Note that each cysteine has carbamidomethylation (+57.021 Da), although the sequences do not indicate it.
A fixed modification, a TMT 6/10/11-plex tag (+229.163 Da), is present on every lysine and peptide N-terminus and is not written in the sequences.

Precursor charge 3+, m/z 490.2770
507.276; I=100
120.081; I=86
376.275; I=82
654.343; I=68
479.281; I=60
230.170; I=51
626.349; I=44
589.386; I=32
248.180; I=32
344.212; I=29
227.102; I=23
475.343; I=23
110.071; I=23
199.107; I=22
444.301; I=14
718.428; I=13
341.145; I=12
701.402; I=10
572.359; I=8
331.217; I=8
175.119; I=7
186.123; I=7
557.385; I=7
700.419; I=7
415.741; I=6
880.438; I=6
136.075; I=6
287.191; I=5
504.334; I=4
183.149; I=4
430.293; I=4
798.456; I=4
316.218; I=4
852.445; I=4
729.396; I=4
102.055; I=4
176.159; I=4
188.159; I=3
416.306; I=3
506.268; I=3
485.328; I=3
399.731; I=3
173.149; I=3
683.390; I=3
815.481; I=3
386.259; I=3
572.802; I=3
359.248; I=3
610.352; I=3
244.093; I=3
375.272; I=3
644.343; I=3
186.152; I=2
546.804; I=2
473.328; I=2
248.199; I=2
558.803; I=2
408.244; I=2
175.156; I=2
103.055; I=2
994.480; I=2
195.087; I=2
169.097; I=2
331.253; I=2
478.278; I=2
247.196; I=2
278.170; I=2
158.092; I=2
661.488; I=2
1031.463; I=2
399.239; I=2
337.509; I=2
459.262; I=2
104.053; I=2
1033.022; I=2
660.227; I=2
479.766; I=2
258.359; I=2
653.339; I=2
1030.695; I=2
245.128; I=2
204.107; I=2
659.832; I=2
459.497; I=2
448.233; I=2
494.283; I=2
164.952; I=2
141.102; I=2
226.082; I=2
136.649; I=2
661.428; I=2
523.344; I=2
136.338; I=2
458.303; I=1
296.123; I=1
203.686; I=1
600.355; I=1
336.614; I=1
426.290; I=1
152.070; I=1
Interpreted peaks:
507.276 b3
120.081 imm F
376.275 y1
654.343 b4
479.281 a3
230.170 whole tag
626.349 a4
589.386 y3
344.212 b2
227.102 internal-PE
475.343 y2
199.107 internal-PE-CO
718.428 y4
341.145 internal-PEN
701.402 y4-NH3
572.359 y3-NH3
700.419 y4-H2O
880.438 b6
136.075 imm Y
287.191 b1
798.456 y5-NH3
316.218 a2
852.445 a6
102.055 imm E
399.731 y5-NH3(2+)
815.481 y5
359.248 y1-NH3
244.093 internal-EN
408.244 y5(2+)
994.480 b7
399.239 y5-H2O(2+)
245.128 internal-FP
226.082 internal-EN-H2O
Proposed sequence: GGYFPENVK
Confidence: confident, 99%
Modifications: only the fixed ones
Calculated mass: 1467.8128 Da
Explained intensity: 76%
Bonds covered: 8 of 8
Protein: Protein flightless-1 homolog (Flii, Q9JJ28)
Protein positions: 22-30
Species: Mus musculus

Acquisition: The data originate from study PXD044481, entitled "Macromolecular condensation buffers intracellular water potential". The sample was sourced from Mus musculus. Protease: trypsin. Which instrument and fragmentation? Q Exactive and HCD.